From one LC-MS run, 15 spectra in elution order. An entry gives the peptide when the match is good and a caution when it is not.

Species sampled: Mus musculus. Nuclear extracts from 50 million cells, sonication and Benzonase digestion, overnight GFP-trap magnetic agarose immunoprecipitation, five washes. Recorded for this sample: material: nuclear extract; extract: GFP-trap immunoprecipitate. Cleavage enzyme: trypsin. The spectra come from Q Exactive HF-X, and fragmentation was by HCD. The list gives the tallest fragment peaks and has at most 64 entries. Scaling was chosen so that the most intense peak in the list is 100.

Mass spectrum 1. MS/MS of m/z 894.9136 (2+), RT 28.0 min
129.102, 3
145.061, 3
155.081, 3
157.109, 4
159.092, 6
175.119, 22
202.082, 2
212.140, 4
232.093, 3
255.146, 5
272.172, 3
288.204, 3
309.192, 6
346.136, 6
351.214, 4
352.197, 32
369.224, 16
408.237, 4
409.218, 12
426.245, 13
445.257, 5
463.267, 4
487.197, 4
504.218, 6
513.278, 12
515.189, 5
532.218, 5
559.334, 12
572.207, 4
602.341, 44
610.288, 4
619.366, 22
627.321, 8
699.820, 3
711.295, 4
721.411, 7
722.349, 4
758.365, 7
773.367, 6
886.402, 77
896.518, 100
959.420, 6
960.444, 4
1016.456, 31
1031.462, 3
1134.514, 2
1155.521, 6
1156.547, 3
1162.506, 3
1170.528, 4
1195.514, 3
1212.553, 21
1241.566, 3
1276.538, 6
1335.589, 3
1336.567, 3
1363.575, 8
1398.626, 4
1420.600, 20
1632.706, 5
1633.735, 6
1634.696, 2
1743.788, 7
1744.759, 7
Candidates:
1. SGSNWGR[Dimethyl]GSNMNSGPPR (0.85)
2. other (0.15)
Modifications: dimethylation on R7; Precursor mass error: +0.3 ppm; Order taken from the database: S1-G2, G6-R7, G8-N10
Ions assigned: b2 = 145.061, int GP = 155.081, y1-H2O = 157.109, immonium W = 159.092, y1 = 175.119, int SN = 202.082, b3 = 232.093, y2-NH3 = 255.146, y2 = 272.172, b4 = 346.136, y3-H2O = 351.214, y3-NH3 = 352.197, y3 = 369.224, y4-H2O = 408.237, y4-NH3 = 409.218, y4 = 426.245, a5 = 504.218, y5 = 513.278, b5-NH3 = 515.189, b5 = 532.218, b6-NH3 = 572.207, y6-NH3 = 610.288, y6 = 627.321, y13²⁺ = 722.349, y7 = 758.365, b7 = 773.367, p-NH3²⁺ = 886.402, y10 = 1016.456, b10 = 1031.462, a11 = 1134.514, b11 = 1162.506, b12 = 1276.538, a13 = 1335.589, b13 = 1363.575, b14 = 1420.600

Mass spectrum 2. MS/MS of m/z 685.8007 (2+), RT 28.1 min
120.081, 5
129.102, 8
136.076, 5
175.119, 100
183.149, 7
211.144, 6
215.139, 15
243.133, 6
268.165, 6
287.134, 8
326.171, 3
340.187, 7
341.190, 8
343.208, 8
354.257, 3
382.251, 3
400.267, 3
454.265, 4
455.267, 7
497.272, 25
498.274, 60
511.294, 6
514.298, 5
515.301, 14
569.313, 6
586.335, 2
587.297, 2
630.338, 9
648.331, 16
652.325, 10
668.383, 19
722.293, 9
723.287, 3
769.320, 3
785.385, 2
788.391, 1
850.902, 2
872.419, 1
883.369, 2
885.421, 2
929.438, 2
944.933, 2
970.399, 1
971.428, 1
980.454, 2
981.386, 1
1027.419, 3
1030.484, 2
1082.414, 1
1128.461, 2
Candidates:
1. ELTGSNASTS[Phospho]PAR (0.65)
2. ELTGSNAS[Phospho]TSPAR (0.25)
3. ELTGSNAST[Phospho]SPAR (0.05)
The fragments leave the site open.
Ions assigned, taking the likeliest candidate: y1 = 175.119, a2 = 215.139, b2 = 243.133, b3-H2O = 326.171, y3 = 343.208, y7 = 769.320, y8-H3PO4 = 785.385, y9-H3PO4 = 872.419, y8 = 883.369, y10-H3PO4 = 929.438, y9 = 970.399, y10 = 1027.419, y11-H3PO4 = 1030.484, y11 = 1128.461

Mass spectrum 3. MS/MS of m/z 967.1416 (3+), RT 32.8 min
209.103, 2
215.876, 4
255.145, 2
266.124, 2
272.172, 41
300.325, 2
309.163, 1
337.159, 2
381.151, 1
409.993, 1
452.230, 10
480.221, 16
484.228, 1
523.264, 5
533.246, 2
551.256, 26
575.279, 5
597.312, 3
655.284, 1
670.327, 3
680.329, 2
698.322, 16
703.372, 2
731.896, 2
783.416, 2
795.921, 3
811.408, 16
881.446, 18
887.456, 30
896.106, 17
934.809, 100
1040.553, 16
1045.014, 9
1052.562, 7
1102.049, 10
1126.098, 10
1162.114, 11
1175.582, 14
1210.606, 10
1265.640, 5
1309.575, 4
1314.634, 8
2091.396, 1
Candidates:
1. VDAGHAFLTKPPAREPASS[Phospho]PSKSSEPR (0.80)
2. VDAGHAFLTKPPAREPAS[Phospho]SPSKSSEPR (0.10)
The fragments leave the site open.
Ions assigned, taking the likeliest candidate: int HA = 209.103, y2-NH3 = 255.145, int AGH = 266.124, y2 = 272.172, int AGHA = 337.159, int DAGH = 381.151, b5 = 480.221, a6 = 523.264, b6-H2O = 533.246, b6 = 551.256, y5 = 575.279, a7 = 670.327, b7 = 698.322, y6 = 703.372, a8 = 783.416, b15²⁺ = 795.921, b8 = 811.408, y17-H3PO4²⁺ = 881.446, y8 = 887.456, b10 = 1040.553, y19²⁺ = 1045.014, y20-H3PO4²⁺ = 1052.562, y21-H3PO4²⁺ = 1126.098, y22²⁺ = 1210.606, b25-H3PO4²⁺ = 1265.640, y12 = 1309.575, b25²⁺ = 1314.634

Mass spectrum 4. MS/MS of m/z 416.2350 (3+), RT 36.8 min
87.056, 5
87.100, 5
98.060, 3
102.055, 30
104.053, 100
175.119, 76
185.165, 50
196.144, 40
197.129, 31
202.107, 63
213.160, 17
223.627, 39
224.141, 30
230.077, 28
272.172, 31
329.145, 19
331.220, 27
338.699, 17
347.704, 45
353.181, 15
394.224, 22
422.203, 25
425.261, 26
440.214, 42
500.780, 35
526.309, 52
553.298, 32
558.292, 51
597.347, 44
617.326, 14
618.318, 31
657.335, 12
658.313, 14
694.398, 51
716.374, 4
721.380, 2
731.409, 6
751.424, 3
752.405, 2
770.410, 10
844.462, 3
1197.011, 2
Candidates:
1. QLE[Dehydrated]SLPATHIR (0.50)
2. QLES[Dehydrated]LPATHIR (0.35)
3. other (0.15)
The fragments leave the site open.
Ions assigned, taking the likeliest candidate: y1 = 175.119, b2-H2O = 224.141, y6-H2O²⁺ = 338.699, y6²⁺ = 347.704, b3 = 353.181, b4-H2O = 422.203, y3 = 425.261, b4 = 440.214, y4 = 526.309, b5 = 553.298, y5 = 597.347, y6 = 694.398, b7 = 721.380

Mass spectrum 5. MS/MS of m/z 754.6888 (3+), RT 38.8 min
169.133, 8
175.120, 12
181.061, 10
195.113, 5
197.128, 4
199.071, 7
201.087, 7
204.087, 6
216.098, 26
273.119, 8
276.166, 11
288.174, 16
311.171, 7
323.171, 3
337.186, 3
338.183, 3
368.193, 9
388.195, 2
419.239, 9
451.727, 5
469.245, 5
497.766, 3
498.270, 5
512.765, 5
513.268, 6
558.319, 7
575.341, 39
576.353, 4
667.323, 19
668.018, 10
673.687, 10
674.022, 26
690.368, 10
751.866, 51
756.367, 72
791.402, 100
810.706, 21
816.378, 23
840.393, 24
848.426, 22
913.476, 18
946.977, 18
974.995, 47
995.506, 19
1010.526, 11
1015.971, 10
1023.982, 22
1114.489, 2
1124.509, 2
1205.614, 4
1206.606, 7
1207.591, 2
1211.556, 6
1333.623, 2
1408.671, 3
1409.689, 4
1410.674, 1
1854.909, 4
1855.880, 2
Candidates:
1. SQGPVNPSPQRTGT[Phospho]EQLETR (0.45)
2. SQGPVNPS[Phospho]PQRTGTEQLETR (0.20)
3. SQGPVNPSPQRT[Phospho]GTEQLETR (0.15)
4. other (0.20)
The fragments leave the site open.
Ions assigned, taking the likeliest candidate: y1 = 175.120, b2-NH3 = 199.071, b2 = 216.098, b3 = 273.119, y2 = 276.166, int PVN = 311.171, int GPVN = 368.193, y6²⁺ = 388.195, b5 = 469.245, y14-H3PO4²⁺ = 791.402, y14²⁺ = 840.393, y15-H3PO4²⁺ = 848.426, y18-H3PO4²⁺ = 974.995, y18²⁺ = 1023.982, y9 = 1114.489

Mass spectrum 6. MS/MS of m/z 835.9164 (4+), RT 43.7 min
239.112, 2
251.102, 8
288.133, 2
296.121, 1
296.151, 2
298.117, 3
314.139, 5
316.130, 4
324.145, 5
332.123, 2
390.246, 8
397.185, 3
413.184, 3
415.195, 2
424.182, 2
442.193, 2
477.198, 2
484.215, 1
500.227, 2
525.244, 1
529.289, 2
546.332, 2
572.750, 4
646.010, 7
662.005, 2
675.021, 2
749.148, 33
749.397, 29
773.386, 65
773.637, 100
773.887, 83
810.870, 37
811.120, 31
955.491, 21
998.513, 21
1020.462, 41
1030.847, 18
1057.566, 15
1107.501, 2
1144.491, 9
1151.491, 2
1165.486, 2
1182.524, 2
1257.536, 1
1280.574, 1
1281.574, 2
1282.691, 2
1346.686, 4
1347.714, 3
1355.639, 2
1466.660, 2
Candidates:
1. YSPESQSQTVLHPRPGPRVS[Phospho]PENLVDKSR (0.65)
2. YSPES[Phospho]QSQTVLHPRPGPRVSPENLVDKSR (0.05)
3. other (0.30)
The fragments leave the site open.
Ions assigned, taking the likeliest candidate: b2 = 251.102, y3 = 390.246, b4 = 477.198, y9²⁺ = 529.289, y17³⁺ = 662.005, y25³⁺ = 955.491, y26³⁺ = 998.513, y27³⁺ = 1030.847, y9 = 1057.566, b10 = 1107.501

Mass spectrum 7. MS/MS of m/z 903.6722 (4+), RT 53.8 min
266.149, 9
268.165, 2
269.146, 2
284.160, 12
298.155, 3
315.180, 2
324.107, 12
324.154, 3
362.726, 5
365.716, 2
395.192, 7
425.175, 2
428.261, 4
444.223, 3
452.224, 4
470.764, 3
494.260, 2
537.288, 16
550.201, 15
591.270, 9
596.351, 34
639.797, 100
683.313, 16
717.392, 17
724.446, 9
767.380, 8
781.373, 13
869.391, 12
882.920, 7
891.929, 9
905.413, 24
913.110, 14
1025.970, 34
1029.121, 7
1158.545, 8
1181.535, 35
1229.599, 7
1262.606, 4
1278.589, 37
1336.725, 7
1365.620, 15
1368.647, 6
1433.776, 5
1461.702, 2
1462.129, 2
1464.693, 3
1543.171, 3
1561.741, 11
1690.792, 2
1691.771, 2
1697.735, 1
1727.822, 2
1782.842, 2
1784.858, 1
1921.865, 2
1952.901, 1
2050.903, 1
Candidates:
1. RS[Phospho]PEPSKTSVLGSSEDAIEPVSPPEGMTEPGHAR (0.90)
Modifications: phosphorylation on S2; Precursor mass error: -0.4 ppm; Order taken from the database: R1-S2, P3-E4, P5-L11, G12-D16, A17-I18, P24-G26, T28-E29, P30-R34
Ions assigned: int PVS-H2O = 266.149, y5²⁺ = 269.146, int PVS = 284.160, b2 = 324.107, int PEP = 324.154, b4-H3PO4 = 452.224, y5 = 537.288, b4 = 550.201, y11²⁺ = 591.270, y12²⁺ = 639.797, y13²⁺ = 683.313, y7 = 767.380, y15²⁺ = 781.373, b16²⁺ = 869.391, b26³⁺ = 905.413, b19²⁺ = 1025.970, b22-H2O²⁺ = 1158.545, y11 = 1181.535, b11 = 1262.606, y12 = 1278.589, y13 = 1365.620, y14 = 1464.693, y15 = 1561.741, y16 = 1690.792

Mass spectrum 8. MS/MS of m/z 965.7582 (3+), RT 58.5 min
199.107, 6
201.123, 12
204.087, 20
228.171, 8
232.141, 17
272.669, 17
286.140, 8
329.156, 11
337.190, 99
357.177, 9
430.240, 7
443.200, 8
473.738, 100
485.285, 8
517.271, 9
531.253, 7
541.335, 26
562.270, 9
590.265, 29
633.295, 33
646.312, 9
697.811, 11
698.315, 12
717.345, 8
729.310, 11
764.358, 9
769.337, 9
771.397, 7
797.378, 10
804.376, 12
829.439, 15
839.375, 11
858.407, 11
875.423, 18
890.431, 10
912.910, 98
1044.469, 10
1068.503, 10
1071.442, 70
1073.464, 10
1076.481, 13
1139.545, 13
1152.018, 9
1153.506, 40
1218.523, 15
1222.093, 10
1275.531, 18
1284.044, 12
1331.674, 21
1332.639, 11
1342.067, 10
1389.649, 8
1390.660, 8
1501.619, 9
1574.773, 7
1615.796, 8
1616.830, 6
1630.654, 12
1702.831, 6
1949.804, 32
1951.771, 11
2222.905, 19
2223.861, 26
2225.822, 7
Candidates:
1. GRDNFPGPDDFGPEEGFDASDEAAR[Methyl]GR (0.80)
2. other (0.20)
Ions assigned: y2 = 232.141, y5²⁺ = 272.669, b3 = 329.156, y6²⁺ = 337.190, b4 = 443.200, y9²⁺ = 473.738, y10²⁺ = 531.253, a5 = 562.270, b5 = 590.265, y12²⁺ = 633.295, y13²⁺ = 697.811, y13²⁺+i = 698.315, y16²⁺ = 839.375, y8-NH3 = 858.407, y8 = 875.423, y17²⁺ = 912.910, y10-NH3 = 1044.469, b10 = 1071.442, y20²⁺ = 1076.481, y22²⁺ = 1153.506, b11 = 1218.523, b12 = 1275.531, y24²⁺ = 1284.044, b14 = 1501.619, b15 = 1630.654, b18 = 1949.804, b21 = 2222.905

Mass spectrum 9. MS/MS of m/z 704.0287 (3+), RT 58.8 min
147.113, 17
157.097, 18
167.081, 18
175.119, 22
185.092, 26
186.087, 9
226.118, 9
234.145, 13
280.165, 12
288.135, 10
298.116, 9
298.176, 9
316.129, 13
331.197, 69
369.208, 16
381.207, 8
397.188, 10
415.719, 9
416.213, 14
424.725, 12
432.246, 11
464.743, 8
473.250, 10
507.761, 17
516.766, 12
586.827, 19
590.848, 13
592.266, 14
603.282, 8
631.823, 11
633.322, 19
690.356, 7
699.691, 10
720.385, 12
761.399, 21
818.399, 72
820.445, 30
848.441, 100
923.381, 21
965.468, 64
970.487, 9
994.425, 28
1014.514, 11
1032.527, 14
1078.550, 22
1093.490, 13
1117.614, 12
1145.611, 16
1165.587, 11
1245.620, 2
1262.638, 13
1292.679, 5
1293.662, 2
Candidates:
1. SPFR[Dimethyl]FGQPSLFGQNSTPSK (0.85)
2. other (0.15)
Modifications: dimethylation on R4; Precursor mass error: -0.0 ppm; Order taken from the database: S1-P2, F3-G6, G12-Q13, N14-S15
Ions assigned: y1 = 147.113, a2 = 157.097, b2-H2O = 167.081, b2 = 185.092, int GQ = 186.087, int QP = 226.118, y2 = 234.145, int PSL-H2O = 280.165, int PSL = 298.176, y3 = 331.197, b7-H2O²⁺ = 415.719, b7-NH3²⁺ = 416.213, b7²⁺ = 424.725, y4 = 432.246, b8²⁺ = 473.250, b9-H2O²⁺ = 507.761, b9²⁺ = 516.766, y12²⁺ = 631.823, y6 = 633.322, b6 = 720.385, y8 = 818.399, a7 = 820.445, b7 = 848.441, y9 = 965.468, b9-H2O = 1014.514, b9 = 1032.527, y10 = 1078.550, a10 = 1117.614, b10 = 1145.611, y11 = 1165.587, y12-NH3 = 1245.620, y12 = 1262.638, b11 = 1292.679

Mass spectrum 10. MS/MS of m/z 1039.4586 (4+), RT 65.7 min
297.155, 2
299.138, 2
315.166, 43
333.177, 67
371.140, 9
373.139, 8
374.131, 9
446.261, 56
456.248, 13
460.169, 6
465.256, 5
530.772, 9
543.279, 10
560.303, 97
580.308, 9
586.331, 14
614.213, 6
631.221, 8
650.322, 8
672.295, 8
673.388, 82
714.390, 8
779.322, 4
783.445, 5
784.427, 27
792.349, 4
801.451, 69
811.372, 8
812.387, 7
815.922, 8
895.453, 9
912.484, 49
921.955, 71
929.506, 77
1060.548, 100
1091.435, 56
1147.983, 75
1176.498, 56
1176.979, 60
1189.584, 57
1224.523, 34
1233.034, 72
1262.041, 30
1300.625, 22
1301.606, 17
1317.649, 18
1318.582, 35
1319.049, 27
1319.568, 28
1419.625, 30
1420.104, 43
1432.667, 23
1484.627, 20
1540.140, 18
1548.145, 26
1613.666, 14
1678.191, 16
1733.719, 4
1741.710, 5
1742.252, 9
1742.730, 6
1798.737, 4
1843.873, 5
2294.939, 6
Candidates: no reliable match

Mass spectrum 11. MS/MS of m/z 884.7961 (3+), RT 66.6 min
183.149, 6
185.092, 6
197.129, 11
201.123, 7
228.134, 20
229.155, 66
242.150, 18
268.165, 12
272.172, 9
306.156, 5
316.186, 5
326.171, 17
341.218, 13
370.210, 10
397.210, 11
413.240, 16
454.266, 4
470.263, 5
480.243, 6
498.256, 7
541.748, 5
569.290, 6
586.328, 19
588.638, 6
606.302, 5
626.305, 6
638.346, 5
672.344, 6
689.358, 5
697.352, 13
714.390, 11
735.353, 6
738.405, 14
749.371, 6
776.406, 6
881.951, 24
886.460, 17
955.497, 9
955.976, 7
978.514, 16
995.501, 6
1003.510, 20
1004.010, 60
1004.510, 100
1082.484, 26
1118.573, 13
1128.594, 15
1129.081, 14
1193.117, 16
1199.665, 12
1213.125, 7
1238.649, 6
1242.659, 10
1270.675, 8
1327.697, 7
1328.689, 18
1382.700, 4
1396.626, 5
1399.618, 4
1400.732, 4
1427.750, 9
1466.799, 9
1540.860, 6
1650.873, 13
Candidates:
1. APVETAQPAHPSPVSVSMKPDLPSPL (0.99)
Modifications: none; Precursor mass error: +1.3 ppm; Order taken from the database: A1-P2, P8-H10, P11-S12, P13-V14, S15-K19, P20-L22, P25-L26
Ions assigned: y2 = 229.155, b3 = 268.165, int PAH = 306.156, y3 = 316.186, int PVE = 326.171, b4 = 397.210, y4 = 413.240, int KPDL = 454.266, a5 = 470.263, b5-H2O = 480.243, b5 = 498.256, b6 = 569.290, b7 = 697.352, y7 = 738.405, b8-H2O = 776.406, y19²⁺ = 978.514, y22²⁺ = 1128.594, y23²⁺ = 1193.117, y24²⁺ = 1242.659, y12 = 1270.675, b14 = 1382.700, y14 = 1466.799, y16 = 1650.873

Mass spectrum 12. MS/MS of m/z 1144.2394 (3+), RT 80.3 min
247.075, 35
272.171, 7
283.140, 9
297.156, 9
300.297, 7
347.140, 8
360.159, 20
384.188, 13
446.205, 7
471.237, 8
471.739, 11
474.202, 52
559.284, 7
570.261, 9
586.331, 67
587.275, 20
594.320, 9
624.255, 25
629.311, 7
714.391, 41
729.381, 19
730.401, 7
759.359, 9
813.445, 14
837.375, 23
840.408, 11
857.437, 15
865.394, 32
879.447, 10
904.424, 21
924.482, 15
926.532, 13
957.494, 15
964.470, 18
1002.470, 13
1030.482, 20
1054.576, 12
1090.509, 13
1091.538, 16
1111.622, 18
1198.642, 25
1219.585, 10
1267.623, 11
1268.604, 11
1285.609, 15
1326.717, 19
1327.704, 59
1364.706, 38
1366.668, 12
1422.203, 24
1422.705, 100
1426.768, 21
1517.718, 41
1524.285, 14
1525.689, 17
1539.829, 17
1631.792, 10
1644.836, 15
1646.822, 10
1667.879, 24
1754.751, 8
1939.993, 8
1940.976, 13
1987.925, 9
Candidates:
1. DMLNIPSSASHSLHPVLLPSDVFDQPQSVGNK isolated at M+1 (0.90)
Modifications: none; Order taken from the database: D1-M2, P6-H14, P15-L18, P19-D24, P26-K32
Ions assigned: b2 = 247.075, b3 = 360.159, a4 = 446.205, b4 = 474.202, a5 = 559.284, b5-NH3 = 570.261, b5 = 587.275, y7 = 729.381, y14²⁺ = 759.359, b8-H2O = 840.408, y8 = 857.437, y22-H2O²⁺ = 1198.642, y26-H2O²⁺ = 1364.706, y27²⁺ = 1422.203, y27²⁺+i = 1422.705, y14 = 1517.718, y18 = 1939.993

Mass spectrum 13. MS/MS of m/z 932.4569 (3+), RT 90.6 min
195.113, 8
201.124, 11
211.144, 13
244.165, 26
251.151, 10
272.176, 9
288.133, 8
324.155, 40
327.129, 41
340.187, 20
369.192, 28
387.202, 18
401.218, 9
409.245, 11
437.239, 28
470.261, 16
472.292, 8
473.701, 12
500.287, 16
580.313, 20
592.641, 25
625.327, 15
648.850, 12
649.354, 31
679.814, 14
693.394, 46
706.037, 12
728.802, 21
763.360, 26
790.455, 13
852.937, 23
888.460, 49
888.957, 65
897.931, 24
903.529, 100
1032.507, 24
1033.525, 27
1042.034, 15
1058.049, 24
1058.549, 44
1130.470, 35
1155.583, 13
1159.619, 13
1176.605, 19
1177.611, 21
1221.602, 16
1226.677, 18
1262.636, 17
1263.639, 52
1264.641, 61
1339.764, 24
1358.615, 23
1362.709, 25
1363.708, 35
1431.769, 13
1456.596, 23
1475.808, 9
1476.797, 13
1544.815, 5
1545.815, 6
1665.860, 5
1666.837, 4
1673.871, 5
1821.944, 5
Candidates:
1. HLLTDLPLPPELPGGDPSPPDS[Phospho]PEPK (0.70)
2. HLLTDLPLPPELPGGDPS[Phospho]PPDSPEPK (0.10)
3. other (0.20)
The fragments leave the site open.
Ions assigned, taking the likeliest candidate: y2 = 244.165, b2 = 251.151, int PPE = 324.155, int PGGD = 327.129, int PEL = 340.187, int LPPE = 437.239, y4 = 470.261, y8²⁺ = 473.701, b5 = 580.313, y14-H3PO4²⁺ = 679.814, b6 = 693.394, y14²⁺ = 728.802, b7 = 790.455, y18-H3PO4²⁺ = 897.931, b8 = 903.529, y10-H3PO4 = 1032.507, y10 = 1130.470, b11 = 1226.677, b12 = 1339.764, y14-H3PO4 = 1358.615, y14 = 1456.596

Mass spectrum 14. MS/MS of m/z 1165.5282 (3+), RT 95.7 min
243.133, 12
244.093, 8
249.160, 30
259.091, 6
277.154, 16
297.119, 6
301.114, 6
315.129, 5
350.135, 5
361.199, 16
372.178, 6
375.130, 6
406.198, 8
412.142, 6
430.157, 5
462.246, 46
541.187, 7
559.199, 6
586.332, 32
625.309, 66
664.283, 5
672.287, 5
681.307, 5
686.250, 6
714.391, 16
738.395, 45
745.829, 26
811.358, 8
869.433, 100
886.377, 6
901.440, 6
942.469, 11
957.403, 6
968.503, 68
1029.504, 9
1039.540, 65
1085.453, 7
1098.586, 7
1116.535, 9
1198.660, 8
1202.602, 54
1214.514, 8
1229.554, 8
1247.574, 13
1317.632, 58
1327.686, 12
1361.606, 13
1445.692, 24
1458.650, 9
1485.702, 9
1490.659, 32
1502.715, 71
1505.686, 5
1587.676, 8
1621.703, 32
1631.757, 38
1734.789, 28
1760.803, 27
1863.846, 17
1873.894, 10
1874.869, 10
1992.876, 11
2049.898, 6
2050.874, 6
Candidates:
1. YIEQATVHSSMNEMLEEGQDYAVMLYTWR (0.75)
2. other (0.25)
Ions assigned: int IE = 243.133, int NE = 244.093, a2 = 249.160, int EE = 259.091, b2 = 277.154, int EGQ-H2O = 297.119, int GQD = 301.114, int EGQ = 315.129, int DYA = 350.135, y2 = 361.199, int LEE = 372.178, b3 = 406.198, int EGQD = 430.157, y3 = 462.246, y4 = 625.309, b12²⁺ = 681.307, y5 = 738.395, b13²⁺ = 745.829, b14²⁺ = 811.358, y6 = 869.433, b8 = 942.469, y7 = 968.503, b9 = 1029.504, y8 = 1039.540, b10 = 1116.535, y9 = 1202.602, b11-H2O = 1229.554, b11 = 1247.574, y10 = 1317.632, b12 = 1361.606, y11 = 1445.692, y12-NH3 = 1485.702, b13 = 1490.659, y12 = 1502.715, b14 = 1621.703, y13 = 1631.757, b15 = 1734.789, y14 = 1760.803, b16 = 1863.846, y15 = 1873.894, b17 = 1992.876, b18 = 2049.898

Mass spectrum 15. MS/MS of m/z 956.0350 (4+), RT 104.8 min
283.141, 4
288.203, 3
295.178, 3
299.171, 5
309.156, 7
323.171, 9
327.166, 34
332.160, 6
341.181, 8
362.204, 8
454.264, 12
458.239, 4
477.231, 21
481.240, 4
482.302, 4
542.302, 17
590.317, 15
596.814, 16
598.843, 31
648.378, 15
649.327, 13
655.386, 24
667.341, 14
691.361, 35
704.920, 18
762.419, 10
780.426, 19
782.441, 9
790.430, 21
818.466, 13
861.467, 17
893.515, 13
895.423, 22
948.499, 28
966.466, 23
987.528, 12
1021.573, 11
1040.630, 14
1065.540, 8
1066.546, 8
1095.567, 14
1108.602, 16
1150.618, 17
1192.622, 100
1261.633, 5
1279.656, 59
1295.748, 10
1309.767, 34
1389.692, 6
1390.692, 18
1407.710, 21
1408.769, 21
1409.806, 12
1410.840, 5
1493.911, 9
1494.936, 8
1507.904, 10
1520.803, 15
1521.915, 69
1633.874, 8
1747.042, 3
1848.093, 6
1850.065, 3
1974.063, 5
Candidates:
1. VLPNFVSR[Methyl]LPSALLPQTPGSVLLQSPFSAVTLDQSK (0.75)
2. other (0.25)
Ions assigned: int PQT-H2O = 309.156, int PQT = 327.166, int SPF = 332.160, int PGSV = 341.181, y3 = 362.204, int PGSVL = 454.264, int PNFV = 458.239, y4 = 477.231, int PQTPG = 481.240, y5 = 590.317, y11²⁺ = 596.814, b12²⁺ = 648.378, y6 = 691.361, b13²⁺ = 704.920, y7 = 790.430, y8 = 861.467, y9 = 948.499, y19²⁺ = 987.528, b9 = 1040.630, y10 = 1095.567, y22²⁺ = 1150.618, y11 = 1192.622, y12-H2O = 1261.633, y12 = 1279.656, b12 = 1295.748, y13-H2O = 1389.692, y13-NH3 = 1390.692, y13 = 1407.710, y14 = 1520.803, b14 = 1521.915, y15 = 1633.874, b16 = 1747.042, b17 = 1848.093, y19 = 1974.063